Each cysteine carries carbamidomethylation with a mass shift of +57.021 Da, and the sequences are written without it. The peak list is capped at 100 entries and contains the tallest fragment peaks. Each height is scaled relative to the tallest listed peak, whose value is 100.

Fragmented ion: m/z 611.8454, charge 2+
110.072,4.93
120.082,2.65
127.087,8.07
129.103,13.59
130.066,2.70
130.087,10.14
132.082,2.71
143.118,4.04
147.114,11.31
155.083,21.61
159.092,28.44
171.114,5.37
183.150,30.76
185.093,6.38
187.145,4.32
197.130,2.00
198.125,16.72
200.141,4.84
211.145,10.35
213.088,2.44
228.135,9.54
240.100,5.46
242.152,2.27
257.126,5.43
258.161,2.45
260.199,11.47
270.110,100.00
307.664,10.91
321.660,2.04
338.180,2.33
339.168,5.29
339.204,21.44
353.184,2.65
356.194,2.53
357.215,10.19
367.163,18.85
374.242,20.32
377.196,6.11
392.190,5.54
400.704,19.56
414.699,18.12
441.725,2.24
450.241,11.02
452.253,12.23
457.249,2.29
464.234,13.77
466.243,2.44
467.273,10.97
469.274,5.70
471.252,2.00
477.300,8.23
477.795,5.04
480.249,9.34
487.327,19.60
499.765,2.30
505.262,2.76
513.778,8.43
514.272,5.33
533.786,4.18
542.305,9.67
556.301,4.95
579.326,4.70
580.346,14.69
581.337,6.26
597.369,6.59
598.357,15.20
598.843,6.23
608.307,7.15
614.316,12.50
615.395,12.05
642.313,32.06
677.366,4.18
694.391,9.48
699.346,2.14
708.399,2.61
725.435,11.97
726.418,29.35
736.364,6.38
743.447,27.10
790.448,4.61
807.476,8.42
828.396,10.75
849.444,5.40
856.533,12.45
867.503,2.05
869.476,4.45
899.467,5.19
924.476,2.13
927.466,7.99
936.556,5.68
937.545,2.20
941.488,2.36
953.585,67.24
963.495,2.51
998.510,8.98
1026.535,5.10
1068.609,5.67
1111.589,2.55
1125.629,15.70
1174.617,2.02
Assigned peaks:
y1 +K: 147.114
y2 +L: 260.199
y3 +N: 374.242
y4 +L: 487.327
y6 +QQ: 743.447
y7 +I: 856.533
y8 +P: 953.585
y8++: 477.300
y9 +D: 1068.609
y10 +G: 1125.629
b2 +PG: 155.083
b3 +D: 270.110
b4 +P: 367.163
b5 +I: 480.249
b6 +Q: 608.307
b7 +Q: 736.364
b9 +LN: 963.495
y1-H2O: 129.103
y1-NH3: 130.087
y3-NH3: 357.215
y5-NH3: 598.357
y6-NH3: 726.418
y8-NH3: 936.556
a2: 127.087
a4: 339.168
a5: 452.253
internal-PI-CO: 183.150
internal-DP-CO: 185.093
internal-LN-CO: 200.141
internal-PI: 211.145
internal-DP: 213.088
internal-LN: 228.135
internal-IQ: 242.152
internal-QQ: 257.126
internal-PIQ: 339.204
internal-QLN: 356.194
internal-PIQQL: 580.346
internal-PIQQLN: 694.391
Peptide call: PGDPIQQLNLK - firm, 99%
Modified residues: none
Chemical formula: C54H91N15O17
Theoretical neutral mass: 1221.6717 Da
Explained intensity: 59%
Bonds covered: 10 of 10
Source protein: Fermitin family homolog 3 (FERMT3, Q86UX7)
Residues: 395-405
Organism: Homo sapiens

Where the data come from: This sample is of Homo sapiens origin. Peptide fragmentation: HCD.